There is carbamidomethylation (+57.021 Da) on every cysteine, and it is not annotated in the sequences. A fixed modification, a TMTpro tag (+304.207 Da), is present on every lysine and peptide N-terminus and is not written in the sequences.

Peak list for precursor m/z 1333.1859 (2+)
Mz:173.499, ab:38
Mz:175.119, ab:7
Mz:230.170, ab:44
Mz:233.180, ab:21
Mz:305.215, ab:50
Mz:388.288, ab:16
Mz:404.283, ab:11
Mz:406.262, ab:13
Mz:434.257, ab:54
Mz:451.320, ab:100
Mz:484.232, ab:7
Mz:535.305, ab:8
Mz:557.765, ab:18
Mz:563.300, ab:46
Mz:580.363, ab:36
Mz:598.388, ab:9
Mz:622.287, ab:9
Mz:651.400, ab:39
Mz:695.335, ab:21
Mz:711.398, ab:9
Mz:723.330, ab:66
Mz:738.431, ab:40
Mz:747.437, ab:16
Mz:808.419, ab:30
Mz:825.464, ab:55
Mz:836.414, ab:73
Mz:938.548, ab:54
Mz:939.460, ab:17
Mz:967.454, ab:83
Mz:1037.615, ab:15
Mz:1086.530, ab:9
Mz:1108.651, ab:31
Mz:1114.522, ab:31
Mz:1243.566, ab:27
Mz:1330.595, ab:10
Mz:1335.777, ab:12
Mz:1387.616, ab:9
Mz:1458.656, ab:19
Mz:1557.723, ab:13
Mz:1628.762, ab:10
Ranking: {"EECLMFESGAVAVLSSAEK": "99%"}
PTMs: only the fixed ones
Precursor mass error: -2.4 ppm
Intensity explained: 83%
Bonds covered: 18 of 18
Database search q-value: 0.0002
Precursor neutral mass: 2664.357 Da
Residues whose order the peaks leave open: none
Peak annotations: 451.32 = y1, 580.36 = y2, 651.40 = y3, 738.43 = y4, 825.46 = y5, 938.55 = y6, 1037.62 = y7, 1108.65 = y8, 1335.78 = y11, 434.26 = b1, 563.30 = b2, 723.33 = b3, 836.41 = b4, 967.45 = b5, 1114.52 = b6, 1243.57 = b7, 1330.60 = b8, 1387.62 = b9, 1458.66 = b10, 1557.72 = b11, 1628.76 = b12, 406.26 = a1, 535.31 = a2, 695.34 = a3, 808.42 = a4, 939.46 = a5, 1086.53 = a6, 305.22 = whole tag

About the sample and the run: Sample from Rattus norvegicus. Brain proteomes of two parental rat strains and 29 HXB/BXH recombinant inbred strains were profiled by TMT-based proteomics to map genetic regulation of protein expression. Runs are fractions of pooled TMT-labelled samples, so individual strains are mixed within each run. Sample conditions: material: whole brain. Protein cleavage by trypsin. The fragmentation method was HCD, and the measurements were made on Orbitrap Fusion.